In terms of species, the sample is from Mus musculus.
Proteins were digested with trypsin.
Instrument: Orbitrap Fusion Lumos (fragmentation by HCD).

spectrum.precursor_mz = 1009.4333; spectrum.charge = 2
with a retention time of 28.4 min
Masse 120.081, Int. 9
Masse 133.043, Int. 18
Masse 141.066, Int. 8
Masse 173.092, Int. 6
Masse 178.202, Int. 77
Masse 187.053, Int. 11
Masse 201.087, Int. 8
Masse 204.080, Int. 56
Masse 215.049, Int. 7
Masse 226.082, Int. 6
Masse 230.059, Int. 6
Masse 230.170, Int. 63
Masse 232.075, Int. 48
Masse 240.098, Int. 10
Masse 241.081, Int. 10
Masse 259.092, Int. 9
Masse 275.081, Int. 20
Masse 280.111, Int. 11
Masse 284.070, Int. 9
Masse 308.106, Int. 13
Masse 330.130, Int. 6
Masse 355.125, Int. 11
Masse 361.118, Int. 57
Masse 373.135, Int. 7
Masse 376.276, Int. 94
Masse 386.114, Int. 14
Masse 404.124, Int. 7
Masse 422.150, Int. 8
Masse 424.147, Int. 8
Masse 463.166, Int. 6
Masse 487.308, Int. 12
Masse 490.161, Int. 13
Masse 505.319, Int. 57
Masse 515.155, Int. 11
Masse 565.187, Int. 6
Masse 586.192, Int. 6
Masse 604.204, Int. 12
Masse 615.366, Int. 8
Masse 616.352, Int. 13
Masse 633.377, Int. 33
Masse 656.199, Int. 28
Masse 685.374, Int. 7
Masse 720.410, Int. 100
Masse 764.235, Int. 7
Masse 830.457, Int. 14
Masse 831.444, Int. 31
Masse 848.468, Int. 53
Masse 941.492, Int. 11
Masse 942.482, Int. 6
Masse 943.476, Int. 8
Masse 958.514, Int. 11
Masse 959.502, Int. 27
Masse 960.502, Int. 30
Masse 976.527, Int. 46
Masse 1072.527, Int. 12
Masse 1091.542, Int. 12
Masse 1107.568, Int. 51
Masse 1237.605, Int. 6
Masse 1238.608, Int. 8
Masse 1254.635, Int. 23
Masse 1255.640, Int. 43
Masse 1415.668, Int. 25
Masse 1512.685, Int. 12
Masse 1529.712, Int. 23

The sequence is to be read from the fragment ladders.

Precursor record: m/z 1009.4333 | charge 2+ | neutral mass 2016.852 Da.

y series, C-terminal residue first, counted from water plus a proton (19.018):
y1 376.276: +357.258 = K(+229.16)
y2 505.319: +129.043 = E
y3 633.377: +128.058 = Q
y4 720.410: +87.033 = S
y5 848.468: +128.058 = Q
y6 976.527: +128.059 = Q
y7 1107.568: +131.041 = M
y8 1254.635: +147.067 = F
Interval from the last y ion to the full peptide (MH+): 763.22 = a gap that this step does not resolve

Start at 1.007 (a proton) and follow the b series from the N-terminus:
b2 232.075: +231.068 = perhaps A + C(+57.02) (order unknown)
b3 361.118: +129.043 = E
b4 490.161: +129.043 = E
b5 604.204: +114.043 = N
b6 764.235: +160.031 = C(+57.02)

These singly charged ions give only part of the sequence: [231.068]EENC[+57.0215]FMQQSQEK[+229.1629].

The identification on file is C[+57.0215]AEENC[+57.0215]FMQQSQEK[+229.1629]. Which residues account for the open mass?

The gap of 231.068 is C[+57.0215]A, calculated 231.068.
Peptide mass: 2016.854 Da (calculated).

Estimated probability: 0.99
Ions assigned: 120.081 -> imm. F | 133.043 -> a1 | 173.092 -> int. AE-CO | 201.087 -> int. AE | 204.080 -> a2 | 230.170 -> whole tag | 232.075 -> b2 | 241.081 -> int. EE-H2O | 259.092 -> int. EE | 275.081 -> int. NC[+57.0215] | 280.111 -> int. C[+57.0215]F-CO | 308.106 -> int. C[+57.0215]F | 330.130 -> int. AEE | 355.125 -> int. EEN-H2O | 361.118 -> b3 | 373.135 -> int. EEN | 376.276 -> y1 | 386.114 -> int. ENC[+57.0215]-H2O | 404.124 -> int. ENC[+57.0215] | 422.150 -> int. NC[+57.0215]F | 487.308 -> y2-H2O | 490.161 -> b4 | 505.319 -> y2 | 586.192 -> b5-H2O | 604.204 -> b5 | 615.366 -> y3-H2O | 616.352 -> y3-NH3 | 633.377 -> y3 | 720.410 -> y4 | 764.235 -> b6 | 830.457 -> y5-H2O | 831.444 -> y5-NH3 | 848.468 -> y5 | 958.514 -> y6-H2O | 959.502 -> y6-NH3 | 960.502 -> y6-NH3 13C | 976.527 -> y6 | 1107.568 -> y7 | 1237.605 -> y8-NH3 | 1238.608 -> y8-NH3 13C | 1254.635 -> y8